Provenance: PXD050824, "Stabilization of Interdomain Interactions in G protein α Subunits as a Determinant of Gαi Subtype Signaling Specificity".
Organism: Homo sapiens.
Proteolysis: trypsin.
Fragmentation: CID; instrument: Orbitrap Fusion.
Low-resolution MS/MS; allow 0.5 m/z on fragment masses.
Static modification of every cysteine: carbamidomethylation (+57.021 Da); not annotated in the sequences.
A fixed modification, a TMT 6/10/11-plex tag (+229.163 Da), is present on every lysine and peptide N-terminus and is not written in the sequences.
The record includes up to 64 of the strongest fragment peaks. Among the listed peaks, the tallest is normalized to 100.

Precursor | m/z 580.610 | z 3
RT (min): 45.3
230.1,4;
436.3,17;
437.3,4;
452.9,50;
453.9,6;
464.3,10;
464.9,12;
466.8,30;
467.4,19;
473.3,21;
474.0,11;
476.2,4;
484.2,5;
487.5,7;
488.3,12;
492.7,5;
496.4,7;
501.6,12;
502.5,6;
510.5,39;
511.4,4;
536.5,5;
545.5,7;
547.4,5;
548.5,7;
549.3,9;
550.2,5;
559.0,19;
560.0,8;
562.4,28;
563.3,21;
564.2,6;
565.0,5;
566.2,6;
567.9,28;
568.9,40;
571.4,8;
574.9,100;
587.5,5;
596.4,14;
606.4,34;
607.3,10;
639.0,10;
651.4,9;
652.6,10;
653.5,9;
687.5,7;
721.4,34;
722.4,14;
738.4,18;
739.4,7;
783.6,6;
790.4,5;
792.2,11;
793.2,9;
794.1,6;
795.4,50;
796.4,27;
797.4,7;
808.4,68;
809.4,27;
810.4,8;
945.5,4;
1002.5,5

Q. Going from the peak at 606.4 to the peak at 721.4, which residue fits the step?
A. The residue matching the gap of 115.0 is aspartate (D), residue mass 115.0.

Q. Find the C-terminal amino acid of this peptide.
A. Arginine, written R.

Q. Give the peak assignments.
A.
- 436.3: y4
- 549.3: y5
- 606.4: y6
- 721.4: y7
- 808.4: y8
- 945.5: y9
- 473.3: y9++
- 1002.5: y10
- 545.5: y11++
- 488.3: b3
- 651.4: b4
- 738.4: b5
- 795.4: b6
- 466.8: b7++
- 510.5: b8++
- 567.9: b9++
- 596.4: b10++
- 783.6: b14++
- 790.4: y8-H2O
- 464.3: y9-H2O++
- 574.9: p-H2O+++
- 437.3: y4 isotope
- 607.3: y6 isotope
- 722.4: y7 isotope
- 739.4: b5 isotope
- 796.4: b6 isotope
- 809.4: y8 isotope

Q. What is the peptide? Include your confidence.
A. SGNYSGHSDGISSSR (very strong)

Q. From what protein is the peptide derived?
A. Rho GTPase-activating protein 21 (ARHGAP21, Q5T5U3), residues 348 to 362.